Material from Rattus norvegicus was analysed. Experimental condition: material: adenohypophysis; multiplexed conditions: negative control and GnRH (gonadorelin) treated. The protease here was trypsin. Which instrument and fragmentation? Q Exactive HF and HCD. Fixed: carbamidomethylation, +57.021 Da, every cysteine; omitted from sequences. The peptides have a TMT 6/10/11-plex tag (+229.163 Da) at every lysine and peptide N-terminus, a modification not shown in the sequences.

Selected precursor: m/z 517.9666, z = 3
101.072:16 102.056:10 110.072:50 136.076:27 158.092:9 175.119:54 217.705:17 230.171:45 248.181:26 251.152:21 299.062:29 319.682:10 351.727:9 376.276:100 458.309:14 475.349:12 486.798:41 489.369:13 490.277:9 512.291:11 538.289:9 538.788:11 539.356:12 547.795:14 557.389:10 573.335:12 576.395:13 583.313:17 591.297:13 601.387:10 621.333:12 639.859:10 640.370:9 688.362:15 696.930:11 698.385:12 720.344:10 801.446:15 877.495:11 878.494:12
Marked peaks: 110.072 H immonium | 158.092 y1-17 | 175.119 y1 | 230.171 tag ion | 251.152 b2^2 | 319.682 b3^2 | 458.309 y4 | 490.277 b6^2 | 512.291 prec-17^3 | 538.788 b7-18^2 | 547.795 b7^2 | 573.335 y5 | 583.313 b8^2 | 621.333 b3-17 | 639.859 b9^2 | 688.362 y6 | 801.446 y7
Top hit: RDHIIDDALVR
How sure: 99%
Modified residues: only the fixed ones; Molecular formula: C64[13C]4H115N20[15N]O20; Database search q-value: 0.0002; From protein: Ubiquitin-protein ligase E3A (Ube3a, A0ABK0L068); Protein's organism: Rattus norvegicus; Residues the ladder does not order: R1-D2